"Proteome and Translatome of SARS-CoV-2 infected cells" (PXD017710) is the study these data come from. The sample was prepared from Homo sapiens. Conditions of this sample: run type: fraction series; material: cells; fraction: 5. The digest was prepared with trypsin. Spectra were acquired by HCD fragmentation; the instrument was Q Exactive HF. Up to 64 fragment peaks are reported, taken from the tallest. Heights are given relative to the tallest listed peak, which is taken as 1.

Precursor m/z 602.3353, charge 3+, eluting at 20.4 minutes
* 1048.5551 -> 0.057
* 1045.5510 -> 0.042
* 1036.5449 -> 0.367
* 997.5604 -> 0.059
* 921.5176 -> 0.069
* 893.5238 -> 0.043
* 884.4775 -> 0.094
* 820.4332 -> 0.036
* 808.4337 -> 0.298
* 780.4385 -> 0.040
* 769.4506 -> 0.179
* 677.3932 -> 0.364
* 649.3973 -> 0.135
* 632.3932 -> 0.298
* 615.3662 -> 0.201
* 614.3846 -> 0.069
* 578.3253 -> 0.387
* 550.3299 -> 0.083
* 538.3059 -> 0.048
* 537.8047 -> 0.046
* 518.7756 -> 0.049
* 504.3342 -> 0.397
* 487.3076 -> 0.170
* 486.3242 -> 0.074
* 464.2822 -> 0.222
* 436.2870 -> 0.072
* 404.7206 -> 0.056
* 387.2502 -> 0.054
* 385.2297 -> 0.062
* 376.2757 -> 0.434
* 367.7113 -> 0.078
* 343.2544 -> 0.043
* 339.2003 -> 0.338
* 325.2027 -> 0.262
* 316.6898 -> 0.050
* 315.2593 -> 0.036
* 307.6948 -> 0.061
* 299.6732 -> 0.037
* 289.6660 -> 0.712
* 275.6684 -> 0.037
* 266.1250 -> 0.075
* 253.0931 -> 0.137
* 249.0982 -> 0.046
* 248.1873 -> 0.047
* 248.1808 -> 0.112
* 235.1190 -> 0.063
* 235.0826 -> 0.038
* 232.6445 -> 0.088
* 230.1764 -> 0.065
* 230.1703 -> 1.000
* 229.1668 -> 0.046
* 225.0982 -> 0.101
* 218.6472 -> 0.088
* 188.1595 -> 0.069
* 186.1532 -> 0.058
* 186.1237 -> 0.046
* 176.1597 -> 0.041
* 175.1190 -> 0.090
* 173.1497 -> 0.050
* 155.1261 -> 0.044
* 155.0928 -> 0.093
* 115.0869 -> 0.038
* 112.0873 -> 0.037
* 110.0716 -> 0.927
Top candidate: (tmt)-PHNVMIDHQQK(tmt), probability 0.99
Monoisotopic mass: 1803.9820 Da
Explained intensity: 80%
Bonds covered: 9 of 10
Taxon: Homo sapiens
Order not fixed by the main ion series: P1-H2
Annotated peaks: {"Imm-H": 110.07, "internal DH-CO": 225.10, "intact tag": 230.17, "b2^2+": 232.64, "internal DH": 253.09, "internal HQ": 266.13, "b3^2+": 289.67, "b4^2+": 339.20, "y1": 376.28, "y4^2+": 385.23, "b5^2+": 404.72, "a2": 436.29, "b2": 464.28, "y2-H2O": 486.32, "y2-NH3": 487.31, "y2": 504.33, "b7^2+": 518.78, "a3": 550.33, "b3": 578.33, "y3-H2O": 614.38, "y3-NH3": 615.37, "y3": 632.39, "a4": 649.40, "b4": 677.39, "y4": 769.45, "a5": 780.44, "b5": 808.43, "y5": 884.48, "a6": 893.52, "b6": 921.52, "y6": 997.56, "b7": 1036.54}